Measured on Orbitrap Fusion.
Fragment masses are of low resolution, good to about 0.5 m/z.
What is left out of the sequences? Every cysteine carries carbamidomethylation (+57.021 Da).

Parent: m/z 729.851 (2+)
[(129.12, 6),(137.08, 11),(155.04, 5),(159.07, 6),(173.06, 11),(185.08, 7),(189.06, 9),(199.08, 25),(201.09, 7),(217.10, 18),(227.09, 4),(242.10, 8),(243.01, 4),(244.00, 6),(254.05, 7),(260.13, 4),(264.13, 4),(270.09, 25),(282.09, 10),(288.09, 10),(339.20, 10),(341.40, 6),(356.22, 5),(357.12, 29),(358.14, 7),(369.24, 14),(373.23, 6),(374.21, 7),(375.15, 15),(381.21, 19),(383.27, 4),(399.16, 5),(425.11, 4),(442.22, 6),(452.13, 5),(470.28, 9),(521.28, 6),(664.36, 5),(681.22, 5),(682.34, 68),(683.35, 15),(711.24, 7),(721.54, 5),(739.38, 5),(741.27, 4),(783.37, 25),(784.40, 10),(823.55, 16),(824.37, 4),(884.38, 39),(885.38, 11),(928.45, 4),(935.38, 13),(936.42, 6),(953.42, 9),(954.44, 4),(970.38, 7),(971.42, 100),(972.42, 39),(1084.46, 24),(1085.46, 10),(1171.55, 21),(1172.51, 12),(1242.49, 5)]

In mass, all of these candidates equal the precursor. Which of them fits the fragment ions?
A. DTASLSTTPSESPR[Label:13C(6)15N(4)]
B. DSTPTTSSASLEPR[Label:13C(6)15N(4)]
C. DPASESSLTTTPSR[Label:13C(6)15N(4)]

A, which is DTASLSTTPSESPR[Label:13C(6)15N(4)].

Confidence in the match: high, 99%
Peaks accounted for: y1 (185.08) | a2 (189.06) | b2-H2O (199.08) | b2 (217.10) | a3 (260.13) | y2-H2O (264.13) | b3-H2O (270.09) | y2 (282.09) | b3 (288.09) | b4-H2O (357.12) | y3 (369.24) | b4 (375.15) | b5-H2O (470.28) | y6-H2O (664.36) | y6 (682.34) | y6 M+1 (683.35) | y7 (783.37) | y7 M+1 (784.40) | y8 (884.38) | y8 M+1 (885.38) | y9-H2O (953.42) | y9 (971.42) | y9 M+1 (972.42) | y10 (1084.46) | y10 M+1 (1085.46) | y11 (1171.55) | y11 M+1 (1172.51) | y12 (1242.49)